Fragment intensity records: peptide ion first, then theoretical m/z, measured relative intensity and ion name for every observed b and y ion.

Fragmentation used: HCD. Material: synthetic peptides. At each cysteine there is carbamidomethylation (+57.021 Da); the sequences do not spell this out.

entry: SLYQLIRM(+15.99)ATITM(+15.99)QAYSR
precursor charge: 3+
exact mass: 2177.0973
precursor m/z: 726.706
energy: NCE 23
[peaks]
175.12, 13 = y1; 201.12, 18 = b2; 262.15, 23 = y2; 364.19, 8 = b3; 386.18, 13 = y6^2+; 425.21, 31 = y3; 436.70, 46 = y7^2+; 437.76, 3 = b7^2+;
492.25, 6 = b4; 493.24, 21 = y8^2+; 496.25, 29 = y4; 511.28, 31 = b8^2+; 543.77, 4 = y9^2+; 546.80, 22 = b9^2+; 597.32, 48 = b10^2+; 605.33, 15 = b5;
624.31, 38 = y5; 652.80, 3 = y11^2+; 653.86, 8 = b11^2+; 704.39, 32 = b12^2+; 730.85, 24 = y12^2+; 771.35, 34 = y6; 777.90, 3 = b13^2+; 787.39, 26 = y13^2+;
841.93, 7 = b14^2+; 843.94, 21 = y14^2+; 872.39, 100 = y7; 877.45, 24 = b15^2+; 907.97, 26 = y15^2+; 985.48, 34 = y8; 989.50, 34 = y16^2+; 1086.52, 16 = y9;
1092.59, 8 = b9; 1193.63, 19 = b10; 1306.72, 30 = b11

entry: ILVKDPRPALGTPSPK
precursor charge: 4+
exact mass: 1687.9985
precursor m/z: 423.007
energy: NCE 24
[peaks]
147.11, 6 = y1; 214.63, 33 = y4^2+; 227.18, 15 = b2; 244.17, 21 = y2; 265.15, 1 = y5^2+; 326.24, 3 = b3; 331.20, 7 = y3; 374.22, 8 = y11^3+;
428.25, 57 = y4; 454.34, 4 = b4; 460.29, 2 = b8^2+; 488.28, 5 = y14^3+; 495.81, 11 = b9^2+; 525.98, 3 = y15^3+; 529.30, 4 = y5; 552.35, 7 = b10^2+;
560.83, 12 = y11^2+; 569.37, 100 = b5; 580.86, 49 = b11^2+; 586.32, 12 = y6; 618.34, 2 = y12^2+; 631.39, 14 = b12^2+

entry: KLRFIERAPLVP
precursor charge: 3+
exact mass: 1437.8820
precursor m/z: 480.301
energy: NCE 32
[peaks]
116.07, 100 = y1; 215.14, 3 = y2; 242.19, 1 = b2; 394.24, 2 = b6^2+; 398.29, 2 = b3; 472.30, 4 = b7^2+; 507.81, 4 = b8^2+; 545.36, 1 = b4;
556.34, 6 = b9^2+; 612.88, 71 = b10^2+; 655.90, 1 = y11^2+; 662.42, 29 = b11^2+; 787.48, 1 = b6

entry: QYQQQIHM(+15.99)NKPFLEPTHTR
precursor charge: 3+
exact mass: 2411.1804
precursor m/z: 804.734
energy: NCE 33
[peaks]
175.12, 4 = y1; 292.13, 8 = b2; 420.19, 14 = b3; 549.29, 23 = y9^2+; 611.33, 63 = y5; 740.37, 35 = y6; 743.88, 8 = y12^2+; 812.41, 20 = y13^2+;
853.45, 17 = y7; 868.95, 6 = y14^2+; 932.98, 5 = y15^2+; 1000.52, 14 = y8; 1061.04, 5 = y17^2+; 1097.57, 100 = y9

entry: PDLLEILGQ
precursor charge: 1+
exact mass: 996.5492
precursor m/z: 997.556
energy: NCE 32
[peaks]
147.08, 4 = y1; 204.10, 5 = y2; 213.09, 21 = b2; 317.18, 4 = y3; 326.17, 61 = b3; 439.26, 29 = b4; 568.30, 100 = b5; 681.38, 47 = b6;
794.47, 7 = b7; 851.49, 3 = b8